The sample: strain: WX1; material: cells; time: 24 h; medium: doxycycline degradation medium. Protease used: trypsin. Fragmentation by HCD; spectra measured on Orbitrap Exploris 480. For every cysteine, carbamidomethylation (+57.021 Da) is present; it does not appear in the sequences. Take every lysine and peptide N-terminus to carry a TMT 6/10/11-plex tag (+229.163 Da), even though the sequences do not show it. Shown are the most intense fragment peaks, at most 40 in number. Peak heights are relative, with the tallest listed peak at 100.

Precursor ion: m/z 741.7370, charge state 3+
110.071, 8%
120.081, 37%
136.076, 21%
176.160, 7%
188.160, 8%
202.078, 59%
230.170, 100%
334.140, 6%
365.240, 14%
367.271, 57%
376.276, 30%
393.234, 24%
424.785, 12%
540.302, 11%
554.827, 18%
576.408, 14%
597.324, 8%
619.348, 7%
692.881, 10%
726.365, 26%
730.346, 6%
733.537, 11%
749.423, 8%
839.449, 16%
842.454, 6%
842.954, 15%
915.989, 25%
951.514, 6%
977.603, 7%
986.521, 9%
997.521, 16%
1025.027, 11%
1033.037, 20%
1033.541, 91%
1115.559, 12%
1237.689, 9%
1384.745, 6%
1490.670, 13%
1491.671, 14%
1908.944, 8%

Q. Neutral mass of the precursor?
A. Subtract 1.00728 from the m/z and multiply the result by 3: 2222.189 Da.

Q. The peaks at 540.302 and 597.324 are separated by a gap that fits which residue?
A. For a gap of 57.022, the match is glycine (G), with residue mass 57.021.

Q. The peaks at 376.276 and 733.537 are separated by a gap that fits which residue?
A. Measured gap 357.261 versus residue mass 357.258: a match to lysine (K) with a TMT 6/10/11-plex tag.

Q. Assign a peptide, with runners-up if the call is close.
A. YFGELFEMEDKK, 0.99

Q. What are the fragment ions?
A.
ion	m/z
intact tag	230.170
y2++	367.271
imm F	120.081
y1+	376.276
b4+	726.365
y11++	915.989
b1+	393.234
imm Y	136.076
y5++	554.827
b5+	839.449
a1+	365.240
b10+ isotope	1491.671
b10+	1490.670
y3++	424.785
b7+	1115.559
b2+	540.302
y2+	733.537
y7++	692.881
b6+	986.521
y6+	1237.689
y8++	749.423
b3+	597.324
y6++	619.348
y4+	977.603
y10++	842.454
internal FGE	334.140
y7+	1384.745

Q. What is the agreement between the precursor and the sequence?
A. Theoretical m/z 741.7373; mass error -0.5 ppm.

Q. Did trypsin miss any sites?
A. 1 missed, following K11.